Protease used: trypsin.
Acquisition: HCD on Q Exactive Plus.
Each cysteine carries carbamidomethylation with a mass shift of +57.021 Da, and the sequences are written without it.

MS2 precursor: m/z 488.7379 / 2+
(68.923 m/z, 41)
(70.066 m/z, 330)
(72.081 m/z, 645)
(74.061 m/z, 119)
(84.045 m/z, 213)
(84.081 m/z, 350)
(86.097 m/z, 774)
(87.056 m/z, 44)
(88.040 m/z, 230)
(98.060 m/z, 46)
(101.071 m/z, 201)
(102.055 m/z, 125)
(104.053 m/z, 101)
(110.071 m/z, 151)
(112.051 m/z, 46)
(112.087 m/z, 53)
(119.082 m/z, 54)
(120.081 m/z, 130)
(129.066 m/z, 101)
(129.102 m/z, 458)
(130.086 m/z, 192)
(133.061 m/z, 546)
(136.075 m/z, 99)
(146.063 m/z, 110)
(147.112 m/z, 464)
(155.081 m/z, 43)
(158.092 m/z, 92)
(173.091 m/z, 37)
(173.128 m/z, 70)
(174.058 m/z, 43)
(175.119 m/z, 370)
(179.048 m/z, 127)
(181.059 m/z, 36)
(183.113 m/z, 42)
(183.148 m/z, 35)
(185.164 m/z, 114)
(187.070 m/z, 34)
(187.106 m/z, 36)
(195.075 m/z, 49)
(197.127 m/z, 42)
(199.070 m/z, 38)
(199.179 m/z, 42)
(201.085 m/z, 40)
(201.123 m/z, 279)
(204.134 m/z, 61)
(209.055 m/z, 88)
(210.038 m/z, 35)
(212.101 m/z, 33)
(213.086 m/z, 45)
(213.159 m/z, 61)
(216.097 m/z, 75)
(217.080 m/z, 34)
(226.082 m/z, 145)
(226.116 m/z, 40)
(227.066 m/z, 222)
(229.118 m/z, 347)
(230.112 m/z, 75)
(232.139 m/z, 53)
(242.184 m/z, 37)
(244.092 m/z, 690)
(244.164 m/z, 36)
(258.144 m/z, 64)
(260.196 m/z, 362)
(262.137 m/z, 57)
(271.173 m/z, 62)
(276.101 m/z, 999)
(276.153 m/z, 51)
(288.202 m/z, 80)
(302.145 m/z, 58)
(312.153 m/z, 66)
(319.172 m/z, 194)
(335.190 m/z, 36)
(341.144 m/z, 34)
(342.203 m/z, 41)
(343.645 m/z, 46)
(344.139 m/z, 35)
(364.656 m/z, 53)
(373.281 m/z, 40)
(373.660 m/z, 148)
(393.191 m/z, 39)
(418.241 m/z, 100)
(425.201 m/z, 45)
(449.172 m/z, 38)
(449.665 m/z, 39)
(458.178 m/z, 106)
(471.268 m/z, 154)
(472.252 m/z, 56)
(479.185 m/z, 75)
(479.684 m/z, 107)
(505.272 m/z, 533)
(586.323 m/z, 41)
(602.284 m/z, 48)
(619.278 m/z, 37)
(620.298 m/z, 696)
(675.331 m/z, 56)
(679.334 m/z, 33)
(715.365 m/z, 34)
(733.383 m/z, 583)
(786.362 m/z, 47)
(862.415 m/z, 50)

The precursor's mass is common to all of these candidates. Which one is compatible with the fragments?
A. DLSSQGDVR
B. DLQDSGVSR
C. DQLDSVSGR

Select C (DQLDSVSGR).

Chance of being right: 99%
Matched peaks: y1 at 175.119, y2 at 232.139, y3 at 319.172, y4 at 418.241, y5 at 505.272, y6 at 620.298, y7 at 733.383, b2 at 244.092, y1-NH3 at 158.092, y3-NH3 at 302.145, y6-H2O at 602.284, y7-H2O at 715.365, b2-H2O at 226.082, b2-NH3 at 227.066, a1 at 88.040, a2 at 216.097, imm V at 72.081, imm Q-NH3 at 84.045, imm L/I at 86.097, imm Q at 101.071, imm R-NH3 at 112.087